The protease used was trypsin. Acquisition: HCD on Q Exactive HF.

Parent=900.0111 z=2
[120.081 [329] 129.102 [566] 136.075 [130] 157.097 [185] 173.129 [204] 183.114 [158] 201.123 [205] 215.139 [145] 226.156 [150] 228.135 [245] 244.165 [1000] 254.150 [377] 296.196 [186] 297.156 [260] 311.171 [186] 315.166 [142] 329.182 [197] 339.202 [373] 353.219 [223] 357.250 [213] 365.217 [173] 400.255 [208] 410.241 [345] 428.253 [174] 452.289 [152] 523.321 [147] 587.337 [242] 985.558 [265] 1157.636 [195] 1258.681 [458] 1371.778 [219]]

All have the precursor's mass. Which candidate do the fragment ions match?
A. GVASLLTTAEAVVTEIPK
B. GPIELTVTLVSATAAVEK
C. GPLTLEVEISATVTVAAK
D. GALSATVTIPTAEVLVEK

Candidate A: GVASLLTTAEAVVTEIPK.

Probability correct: 0.99
Assignments:
| m/z | ion |
|---|---|
| 244.17 | y2 |
| 357.25 | y3 |
| 587.34 | y5 |
| 985.56 | y9 |
| 1157.64 | y11 |
| 1258.68 | y12 |
| 1371.78 | y13 |
| 157.10 | b2 |
| 228.14 | b3 |
| 315.17 | b4 |
| 428.25 | b5 |
| 226.16 | y2-H2O |
| 297.16 | b4-H2O |
| 410.24 | b5-H2O |
| 523.32 | b6-H2O |
| 129.10 | a2 |
| 400.26 | a5 |
| 173.13 | SL-CO internal |
| 183.11 | SL-H2O internal |
| 201.12 | SL internal |
| 215.14 | LT internal |